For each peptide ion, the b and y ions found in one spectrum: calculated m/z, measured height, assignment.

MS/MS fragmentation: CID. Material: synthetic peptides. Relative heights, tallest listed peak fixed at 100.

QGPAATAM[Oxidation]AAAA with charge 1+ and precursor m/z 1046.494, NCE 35
521.239 2 y6
526.262 1 b6
597.299 5 b7
622.286 3 y7
744.334 8 b8
815.372 22 b9
886.409 53 b10
957.446 100 b11

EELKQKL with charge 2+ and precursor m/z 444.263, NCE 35
132.102 13 y1
259.092 29 b2
260.197 23 y2
315.221 52 y5 2+
372.177 13 b3
378.716 100 b6 2+
379.742 71 y6 2+
388.255 45 y3
500.271 6 b4
516.350 45 y4
628.330 13 b5
629.434 84 y5
756.425 35 b6

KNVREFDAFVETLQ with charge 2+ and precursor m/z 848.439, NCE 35
260.160 1 y2
361.208 2 y3
445.230 1 b7 2+
490.251 4 y4
498.315 2 b4
554.283 3 b9 2+
589.319 2 y5
603.817 7 b10 2+
627.357 4 b5
668.338 9 b11 2+
718.862 17 b12 2+
727.370 2 y12 2+
736.388 4 y6
774.426 17 b6
775.404 100 b13 2+
784.391 7 y13 2+
807.425 8 y7
889.453 19 b7
960.490 9 b8
1069.520 2 y9
1107.558 13 b9
1198.563 4 y10
1206.627 19 b10
1335.669 12 b11
1436.717 4 b12
1453.732 1 y12
1549.801 5 b13
1567.775 2 y13

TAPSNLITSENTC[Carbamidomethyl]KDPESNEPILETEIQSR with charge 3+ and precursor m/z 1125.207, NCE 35
503.294 7 y4
593.327 11 y10 2+
632.336 7 y5
733.384 19 y6
862.427 33 y7
871.434 44 y15 2+
928.947 4 y16 2+
929.928 11 b17 2+
973.444 7 b18 2+
975.511 30 y8
992.995 15 y17 2+
1030.465 7 b19 2+
1073.010 11 y18 2+
1088.595 7 y9
1094.987 74 b20 2+
1180.555 11 y20 2+
1185.647 100 y10
1200.055 15 b22 2+
1245.077 15 y21 2+
1256.597 15 b23 2+
1288.593 22 y22 2+
1314.690 15 y11
1321.119 7 b24 2+
1339.116 59 y23 2+
1395.659 37 y24 2+
1428.733 11 y12
1452.201 19 y25 2+
1492.706 7 b27 2+
1515.765 11 y13
1517.726 7 b14
1552.738 7 y27 2+
1556.735 4 b28 2+
1601.264 26 y28 2+
1632.753 15 b15
1741.860 7 y15

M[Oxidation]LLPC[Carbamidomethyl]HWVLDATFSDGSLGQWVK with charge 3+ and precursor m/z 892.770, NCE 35
374.211 3 b3
384.680 1 b6 2+
432.261 14 y3
527.254 3 b8 2+
560.319 12 y4
583.796 3 b9 2+
612.306 5 y11 2+
617.341 41 y5
631.294 1 b5
641.310 7 b10 2+
662.830 4 y12 2+
676.828 5 b11 2+
698.349 4 y13 2+
727.352 22 b12 2+
730.425 16 y6
755.862 2 y14 2+
768.353 1 b6
800.886 11 b13 2+
812.404 3 y15 2+
817.457 11 y7
844.402 15 b14 2+
861.938 6 y16 2+
874.478 46 y8
901.916 2 b15 2+
930.426 11 b16 2+
954.432 2 b7
973.942 22 b17 2+
989.505 17 y9
1023.508 3 y18 2+
1030.484 39 b18 2+
1053.501 6 b8
1058.995 17 b19 2+
1076.537 27 y10
1103.523 2 y19 2+
1123.024 46 b20 2+
1152.049 9 y20 2+
1166.585 6 b9
1208.591 3 y21 2+
1216.064 28 b21 2+
1223.605 10 y11
1265.598 100 b22 2+
1281.612 4 b10
1324.653 4 y12
1352.649 4 b11
1453.697 3 b12
1510.717 1 y14

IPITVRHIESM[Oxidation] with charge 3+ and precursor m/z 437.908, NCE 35
166.053 4 y1
211.144 2 b2
253.085 4 y2
382.128 1 y3
394.690 5 y6 2+
409.256 3 b7 2+
465.798 2 b8 2+
495.212 2 y4
530.319 12 b9 2+
551.290 20 y9 2+
573.835 9 b10 2+
599.816 100 y10 2+

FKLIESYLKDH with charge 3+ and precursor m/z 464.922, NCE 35
136.055 1 y2 2+
156.077 6 y1
256.645 4 y4 2+
271.104 4 y2
276.171 18 b2
316.194 1 b5 2+
338.177 4 y5 2+
381.693 22 y6 2+
389.255 7 b3
399.199 11 y3
441.242 2 b7 2+
446.214 16 y7 2+
502.339 2 b4
502.756 27 y8 2+
512.283 17 y4
559.298 100 y9 2+
561.832 1 b9 2+
619.345 6 b10 2+
623.346 12 y10 2+
631.381 7 b5
675.346 4 y5
718.413 3 b6
762.378 8 y6
881.477 2 b7
891.421 8 y7

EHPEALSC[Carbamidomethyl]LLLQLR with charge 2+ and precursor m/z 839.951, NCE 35
267.109 9 b2
288.203 5 y2
416.262 16 y3
493.204 2 b4
529.346 25 y4
564.241 5 b5
642.430 11 y5
677.325 11 b6
706.900 82 y12 2+
755.514 7 y6
764.357 5 b7
775.430 9 y13 2+
915.544 14 y7
1002.576 50 y8
1037.472 5 b9
1115.661 20 y9
1150.556 9 b10
1186.698 16 y10
1263.640 9 b11
1315.740 2 y11
1391.699 5 b12
1412.793 100 y12
1504.783 5 b13